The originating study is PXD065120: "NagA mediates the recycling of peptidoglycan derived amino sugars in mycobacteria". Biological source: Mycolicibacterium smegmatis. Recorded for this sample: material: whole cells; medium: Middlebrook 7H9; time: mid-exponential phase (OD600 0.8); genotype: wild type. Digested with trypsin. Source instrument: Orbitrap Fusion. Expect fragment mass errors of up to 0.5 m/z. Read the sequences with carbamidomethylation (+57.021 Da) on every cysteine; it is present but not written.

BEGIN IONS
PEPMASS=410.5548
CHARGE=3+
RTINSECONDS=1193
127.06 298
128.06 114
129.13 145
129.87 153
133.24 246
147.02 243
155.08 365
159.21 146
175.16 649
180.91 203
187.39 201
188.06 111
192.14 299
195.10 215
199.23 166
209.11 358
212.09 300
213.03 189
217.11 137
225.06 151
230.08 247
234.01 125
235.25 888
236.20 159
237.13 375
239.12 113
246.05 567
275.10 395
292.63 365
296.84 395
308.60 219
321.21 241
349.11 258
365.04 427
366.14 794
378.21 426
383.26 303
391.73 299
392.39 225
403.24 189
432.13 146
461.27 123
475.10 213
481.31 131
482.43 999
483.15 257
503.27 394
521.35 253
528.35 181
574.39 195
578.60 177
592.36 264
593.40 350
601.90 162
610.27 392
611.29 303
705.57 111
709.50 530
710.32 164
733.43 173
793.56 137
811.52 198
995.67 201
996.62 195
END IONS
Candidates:
* HPGGATVQVHAR [99%]
Mods: none; Theoretical neutral mass: 1228.6425 Da; Mass error: +0.1 ppm; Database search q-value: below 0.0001; Observed mass: 1228.643 Da
Peak annotations: [(175.16, "y1"), (192.14, "y3(2+)"), (217.11, "b2-H2O"), (235.25, "b2"), (246.05, "y2"), (321.21, "a4"), (349.11, "b4"), (365.04, "y11(3+)"), (383.26, "y3"), (482.43, "y4"), (521.35, "b6"), (528.35, "b11(2+)"), (610.27, "y5"), (709.50, "y6"), (710.32, "y6 13C"), (995.67, "y10")]